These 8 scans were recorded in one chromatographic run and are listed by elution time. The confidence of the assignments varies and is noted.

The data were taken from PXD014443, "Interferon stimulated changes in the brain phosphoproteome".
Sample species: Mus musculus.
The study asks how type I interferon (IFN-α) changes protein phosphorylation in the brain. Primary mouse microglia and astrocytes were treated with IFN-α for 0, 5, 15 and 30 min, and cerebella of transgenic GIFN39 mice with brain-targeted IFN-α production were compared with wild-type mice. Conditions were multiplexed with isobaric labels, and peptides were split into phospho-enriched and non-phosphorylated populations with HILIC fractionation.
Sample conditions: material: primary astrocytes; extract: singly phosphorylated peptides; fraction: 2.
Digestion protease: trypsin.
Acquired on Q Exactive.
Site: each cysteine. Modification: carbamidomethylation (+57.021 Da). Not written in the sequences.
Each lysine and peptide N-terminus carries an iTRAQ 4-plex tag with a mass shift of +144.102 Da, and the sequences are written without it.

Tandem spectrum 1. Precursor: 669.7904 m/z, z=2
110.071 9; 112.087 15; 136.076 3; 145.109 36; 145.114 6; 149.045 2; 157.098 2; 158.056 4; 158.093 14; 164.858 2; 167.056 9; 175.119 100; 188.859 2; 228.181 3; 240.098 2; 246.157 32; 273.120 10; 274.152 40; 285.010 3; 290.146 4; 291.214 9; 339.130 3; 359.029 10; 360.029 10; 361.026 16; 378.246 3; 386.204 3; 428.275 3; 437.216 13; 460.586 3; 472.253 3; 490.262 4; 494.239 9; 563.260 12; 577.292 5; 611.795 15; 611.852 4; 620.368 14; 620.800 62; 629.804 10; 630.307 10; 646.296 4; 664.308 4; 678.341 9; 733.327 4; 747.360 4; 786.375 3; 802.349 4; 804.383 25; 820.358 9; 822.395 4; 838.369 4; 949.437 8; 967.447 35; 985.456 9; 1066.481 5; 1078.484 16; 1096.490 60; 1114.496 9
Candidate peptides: {"EYGS(+79.97)TSSIDR": "98%"}
Assignments:
- y1, 175.119
- p-H3PO4++, 620.800
- b1, 274.152
- tag ion, 145.109
- y9-H3PO4, 967.447
- a1, 246.157
- y8-H3PO4, 804.383
- immonium R-NH3, 112.087
- y1-NH3, 158.093
- b2, 437.216
- b4-H3PO4, 563.260
- y2-NH3, 273.120
- y6, 678.341
- b3, 494.239
- y5, 577.292
- b9-H3PO4, 1066.481
- y7-H3PO4, 747.360
- b7-H3PO4, 838.369
- b5-H3PO4, 664.308
- y2, 290.146
- y4, 490.262
- y3-NH3, 386.204
- immonium Y, 136.076
- y4-H2O, 472.253

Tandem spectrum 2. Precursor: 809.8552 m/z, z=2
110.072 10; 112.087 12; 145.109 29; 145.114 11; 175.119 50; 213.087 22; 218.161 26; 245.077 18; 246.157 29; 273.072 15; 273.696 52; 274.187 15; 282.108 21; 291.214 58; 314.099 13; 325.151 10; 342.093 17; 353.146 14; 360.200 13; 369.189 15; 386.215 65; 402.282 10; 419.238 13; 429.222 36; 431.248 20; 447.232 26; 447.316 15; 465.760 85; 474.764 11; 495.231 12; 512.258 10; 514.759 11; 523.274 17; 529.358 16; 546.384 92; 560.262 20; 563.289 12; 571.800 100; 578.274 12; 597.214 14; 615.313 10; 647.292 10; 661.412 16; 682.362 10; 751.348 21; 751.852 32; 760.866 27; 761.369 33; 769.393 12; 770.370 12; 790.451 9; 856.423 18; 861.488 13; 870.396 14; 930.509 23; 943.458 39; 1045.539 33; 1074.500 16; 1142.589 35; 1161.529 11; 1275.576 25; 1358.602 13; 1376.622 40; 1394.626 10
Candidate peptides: {"TNSMSSSGLGS(+79.97)PNR": "98%"}
Assignments:
- y3, 386.215
- y1, 175.119
- y10-H3PO4, 943.458
- b3-H2O, 429.222
- p-H3PO4++ M+1, 761.369
- tag ion, 145.109
- b1, 246.157
- p-H3PO4++, 760.866
- a1, 218.161
- b3, 447.232
- y13-H3PO4, 1275.576
- b4-H2O, 560.262
- y9-H3PO4, 856.423
- y11-H3PO4, 1074.500
- y3-NH3, 369.189
- a3, 419.238
- b2, 360.200
- y8-H3PO4, 769.393
- b4, 578.274
- immonium R-NH3, 112.087
- y12-H3PO4, 1161.529
- b5-H2O, 647.292
- y7-H3PO4, 682.362
- y5-H3PO4, 512.258

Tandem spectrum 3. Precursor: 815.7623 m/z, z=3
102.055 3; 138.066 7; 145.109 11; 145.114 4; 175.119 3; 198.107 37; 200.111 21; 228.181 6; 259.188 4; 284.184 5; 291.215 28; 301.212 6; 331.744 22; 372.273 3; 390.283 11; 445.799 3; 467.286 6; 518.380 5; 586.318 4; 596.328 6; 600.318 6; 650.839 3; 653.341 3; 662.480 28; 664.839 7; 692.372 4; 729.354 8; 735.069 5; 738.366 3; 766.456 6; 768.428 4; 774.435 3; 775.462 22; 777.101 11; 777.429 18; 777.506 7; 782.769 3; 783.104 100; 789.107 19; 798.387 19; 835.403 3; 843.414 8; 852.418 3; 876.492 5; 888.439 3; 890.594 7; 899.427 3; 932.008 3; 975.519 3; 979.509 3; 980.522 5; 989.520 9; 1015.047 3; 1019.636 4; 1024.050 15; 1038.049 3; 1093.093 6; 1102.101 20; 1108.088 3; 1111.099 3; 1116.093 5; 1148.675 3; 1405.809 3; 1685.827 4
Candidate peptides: {"RPS(+79.97)ESDKEEELDKVK": "85%", "RPSES(+79.97)DKEEELDKVK": "10%"}
Localization is not certain.
Assignments, taking the likeliest candidate:
- p-H3PO4+++, 783.104
- y3, 662.480
- y1, 291.215
- y9++, 775.462
- y3++, 331.744
- b6-H3PO4, 798.387
- y14-H3PO4++, 1024.050
- y2, 390.283
- tag ion, 145.109
- b10-H3PO4++, 729.354
- b12-H3PO4++, 843.414
- b9-H3PO4++, 664.839
- y5, 890.594
- y4, 777.506
- b8-H3PO4++, 600.318
- y9-H2O++, 766.456
- b3-H3PO4, 467.286
- b1, 301.212
- b4-H3PO4, 596.328
- y11++, 876.492
- y6, 1019.636
- b12-H3PO4, 1685.827
- y7, 1148.675
- y2-H2O, 372.273
- y13-H3PO4++, 975.519
- y12-H2O++, 932.008
- y5++, 445.799
- b13-H3PO4++, 979.509
- immonium E, 102.055

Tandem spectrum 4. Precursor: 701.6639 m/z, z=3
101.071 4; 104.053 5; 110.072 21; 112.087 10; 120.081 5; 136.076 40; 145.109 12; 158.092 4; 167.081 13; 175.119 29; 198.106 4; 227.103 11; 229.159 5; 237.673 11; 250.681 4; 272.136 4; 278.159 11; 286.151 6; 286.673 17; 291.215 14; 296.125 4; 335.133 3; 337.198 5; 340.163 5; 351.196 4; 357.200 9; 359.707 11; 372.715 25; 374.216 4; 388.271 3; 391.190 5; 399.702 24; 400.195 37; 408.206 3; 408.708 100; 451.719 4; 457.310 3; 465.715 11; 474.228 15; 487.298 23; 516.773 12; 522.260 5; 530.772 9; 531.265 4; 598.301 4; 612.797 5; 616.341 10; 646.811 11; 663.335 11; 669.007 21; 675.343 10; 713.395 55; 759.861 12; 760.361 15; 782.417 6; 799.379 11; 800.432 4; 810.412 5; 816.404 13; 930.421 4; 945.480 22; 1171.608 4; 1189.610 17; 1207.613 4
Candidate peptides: {"RRDEDMLYS(+79.97)PELAQR": "99%"}
Assignments:
- b5++, 408.708
- y6, 713.395
- immonium Y, 136.076
- b5-NH3++, 400.195
- y1, 175.119
- b5-H2O++, 399.702
- y4, 487.298
- y8-H3PO4, 945.480
- p-H3PO4+++, 669.007
- y10-H3PO4, 1189.610
- b3++, 286.673
- b6++, 474.228
- b11-H3PO4++ M+1, 760.361
- b5, 816.404
- b11-H3PO4++, 759.861
- tag ion, 145.109
- internal PE, 227.103
- b9-H3PO4++, 646.811
- b5-NH3, 799.379
- b3-NH3++, 278.159
- b6-NH3++, 465.715
- immonium R-NH3, 112.087
- y5, 616.341
- y6++, 357.200
- b7++, 530.772
- y2-NH3, 286.151
- y7-H3PO4, 782.417
- immonium M, 104.053
- b2++, 229.159
- b7-NH3++, 522.260
- b4++, 351.196
- y3, 374.216
- immonium Q, 101.071
- internal RD, 272.136
- y1-NH3, 158.092
- b6-NH3, 930.421
- b2, 457.310

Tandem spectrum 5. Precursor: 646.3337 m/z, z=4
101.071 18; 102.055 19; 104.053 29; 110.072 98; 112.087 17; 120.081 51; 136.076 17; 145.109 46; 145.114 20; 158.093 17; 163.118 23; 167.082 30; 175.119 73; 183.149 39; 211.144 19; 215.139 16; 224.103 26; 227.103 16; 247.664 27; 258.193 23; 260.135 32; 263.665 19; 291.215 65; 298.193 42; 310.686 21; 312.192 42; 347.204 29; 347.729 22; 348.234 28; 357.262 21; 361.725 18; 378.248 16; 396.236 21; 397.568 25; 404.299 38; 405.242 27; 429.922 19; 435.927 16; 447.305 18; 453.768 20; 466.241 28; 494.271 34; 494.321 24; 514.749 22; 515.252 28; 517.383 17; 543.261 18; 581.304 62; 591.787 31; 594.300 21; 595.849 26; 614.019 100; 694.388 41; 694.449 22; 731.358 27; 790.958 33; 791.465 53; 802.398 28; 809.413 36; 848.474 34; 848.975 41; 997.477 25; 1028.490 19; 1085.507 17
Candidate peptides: {"RQPPVS(+79.97)PLTLSPGPEAHQGFSR": "50%", "RQPPVSPLTLS(+79.97)PGPEAHQGFSR": "35%", "RQPPVSPLT(+79.97)LSPGPEAHQGFSR": "10%"}
Localization is not certain.
Assignments, taking the likeliest candidate:
- immonium H, 110.072
- y1, 175.119
- b6-H3PO4, 791.465
- immonium F, 120.081
- tag ion, 145.109
- b4++, 312.192
- y11++, 591.787
- y9++ M+1, 515.252
- y4, 466.241
- y7, 802.398
- y6, 731.358
- y9++, 514.749
- b6-H3PO4++, 396.236
- y5, 594.300
- b3++, 263.665
- immonium E, 102.055
- y9, 1028.490
- immonium Q, 101.071
- y10++, 543.261
- b5++, 361.725
- y1-NH3, 158.093
- immonium R-NH3, 112.087
- y10, 1085.507
- b2++, 215.139

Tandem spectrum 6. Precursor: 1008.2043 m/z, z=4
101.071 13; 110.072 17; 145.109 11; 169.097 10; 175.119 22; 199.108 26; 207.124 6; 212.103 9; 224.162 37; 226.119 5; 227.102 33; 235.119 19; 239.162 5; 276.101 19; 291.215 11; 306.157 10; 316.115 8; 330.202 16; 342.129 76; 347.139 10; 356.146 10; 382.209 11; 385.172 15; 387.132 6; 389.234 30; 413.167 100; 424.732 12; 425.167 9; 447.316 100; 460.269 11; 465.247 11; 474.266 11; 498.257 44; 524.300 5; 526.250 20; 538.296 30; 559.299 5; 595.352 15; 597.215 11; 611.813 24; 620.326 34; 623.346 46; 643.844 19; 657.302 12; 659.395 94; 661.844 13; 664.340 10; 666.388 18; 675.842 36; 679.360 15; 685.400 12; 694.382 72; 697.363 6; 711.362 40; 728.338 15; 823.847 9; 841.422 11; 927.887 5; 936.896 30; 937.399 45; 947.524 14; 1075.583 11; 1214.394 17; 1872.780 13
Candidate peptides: {"MLPHAPGVQM(+15.99)QAIPEDAIPEES(+79.97)GDEDEEDPDKR": "90%"}
Assignments:
- internal PEDA, 413.167
- y2, 447.316
- y4, 659.395
- internal PED, 342.129
- b5, 694.382
- b4, 623.346
- y15-H3PO4++ M+1, 937.399
- b12++, 711.362
- y2++, 224.162
- b11++, 675.842
- internal PE, 227.102
- b9++, 538.296
- b2, 389.234
- y15-H3PO4++, 936.896
- internal PE-CO, 199.108
- b10++, 611.813
- y1, 175.119
- internal PEDAI, 526.250
- internal PH, 235.119
- internal QM(+15.99), 276.101
- a5, 666.388
- immonium H, 110.072
- y4++, 330.202
- a4, 595.352
- b8, 947.524
- immonium Q, 101.071
- y15-H3PO4, 1872.780
- b7++, 424.732
- internal PGVQM(+15.99)Q, 657.302
- internal PGVQ, 382.209
- b9, 1075.583
- b8++, 474.266
- tag ion, 145.109
- internal PHA, 306.157
- internal M(+15.99)QA, 347.139
- internal PEE, 356.146
- internal AP, 169.097
- y13-H3PO4++, 823.847
- internal EDA, 316.115
- internal PH-CO, 207.124
- internal PHAPGV, 559.299
- internal APG, 226.119

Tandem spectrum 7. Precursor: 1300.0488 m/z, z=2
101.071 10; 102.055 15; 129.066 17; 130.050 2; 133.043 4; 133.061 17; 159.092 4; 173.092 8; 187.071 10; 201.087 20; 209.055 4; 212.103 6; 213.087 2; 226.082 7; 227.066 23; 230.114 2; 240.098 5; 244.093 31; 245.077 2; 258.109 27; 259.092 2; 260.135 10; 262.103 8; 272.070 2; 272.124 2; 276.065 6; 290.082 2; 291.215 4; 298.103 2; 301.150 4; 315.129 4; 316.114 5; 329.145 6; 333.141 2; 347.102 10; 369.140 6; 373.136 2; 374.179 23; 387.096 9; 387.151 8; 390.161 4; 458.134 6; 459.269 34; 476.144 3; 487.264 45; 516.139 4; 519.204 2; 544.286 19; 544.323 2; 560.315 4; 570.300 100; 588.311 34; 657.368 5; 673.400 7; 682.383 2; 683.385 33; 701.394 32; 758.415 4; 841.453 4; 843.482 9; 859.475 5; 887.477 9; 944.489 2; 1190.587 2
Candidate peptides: {"DNLTLWTSDSAGEECDAAEGAEN": "99%"}
Assignments:
- b4-H2O, 570.300
- b3, 487.264
- a3, 459.269
- b4, 588.311
- b5-H2O, 683.385
- b5, 701.394
- y2-H2O, 244.093
- internal AGE, 258.109
- b2, 374.179
- internal AE, 201.087
- y1, 133.061
- internal AG, 129.066
- immonium E, 102.055
- internal GE, 187.071
- b1, 260.135
- internal CDA, 347.102
- internal AG-CO, 101.071
- b6, 887.477
- internal AE-CO, 173.092
- internal AGEE, 387.151
- y2, 262.103
- a5, 673.400
- internal CD, 276.065
- internal AAEG, 329.145
- a6, 859.475
- y3-NH3, 316.114
- internal AGE-H2O, 240.098
- y3-H2O, 315.129
- a4, 560.315
- immonium C(cam), 133.043
- y4, 390.161
- immonium W, 159.092
- internal GEEC, 476.144
- b9, 1190.587
- y3, 333.141
- internal EC-H2O, 272.070
- y5, 519.204
- internal AAE, 272.124
- internal EE, 259.092
- y2-NH3, 245.077
- internal EC, 290.082
- y4-NH3, 373.136

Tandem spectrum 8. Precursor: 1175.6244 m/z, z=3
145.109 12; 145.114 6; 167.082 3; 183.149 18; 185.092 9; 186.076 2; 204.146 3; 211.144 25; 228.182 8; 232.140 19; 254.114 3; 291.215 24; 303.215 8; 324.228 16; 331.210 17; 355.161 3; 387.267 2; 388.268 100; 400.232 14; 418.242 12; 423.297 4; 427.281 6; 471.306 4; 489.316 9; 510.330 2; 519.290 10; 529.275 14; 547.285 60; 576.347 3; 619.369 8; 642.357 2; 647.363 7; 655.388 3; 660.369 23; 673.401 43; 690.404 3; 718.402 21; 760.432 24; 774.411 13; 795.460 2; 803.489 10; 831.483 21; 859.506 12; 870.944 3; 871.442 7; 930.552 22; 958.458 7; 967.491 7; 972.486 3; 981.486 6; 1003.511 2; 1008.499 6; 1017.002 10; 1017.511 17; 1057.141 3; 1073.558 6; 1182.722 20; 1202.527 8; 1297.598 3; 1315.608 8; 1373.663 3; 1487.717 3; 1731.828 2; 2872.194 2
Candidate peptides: {"SVSEINS(+79.97)DDELPGKGYALVPIIVSPSTPK": "99%"}
Assignments:
- y2, 388.268
- b4, 547.285
- y5, 673.401
- internal LP, 211.144
- y1, 291.215
- y6, 760.432
- b5, 660.369
- internal PGKGYA, 718.402
- y10, 1182.722
- b1, 232.140
- internal LP-CO, 183.149
- b2, 331.210
- b17-H3PO4++ M+1, 1017.511
- internal PII, 324.228
- b4-H2O, 529.275
- b3-H2O, 400.232
- b6, 774.411
- b3, 418.242
- tag ion, 145.109
- y7, 859.506
- b17-H3PO4++, 1017.002
- a4, 519.290
- internal SP, 185.092
- y3, 489.316
- b11-H3PO4, 1315.608
- b10-H3PO4, 1202.527
- a2, 303.215
- b8-H3PO4, 958.458
- internal PGKGY, 647.363
- b14-H3PO4++, 871.442
- internal PGK, 427.281
- b16-H3PO4++, 981.486
- b18-H3PO4++, 1073.558
- y3-H2O, 471.306
- internal LVPI, 423.297
- a1, 204.146
- y5-H2O, 655.388
- internal SP-H2O, 167.082
- y4, 576.347
- b5-H2O, 642.357
- internal PIIVS, 510.330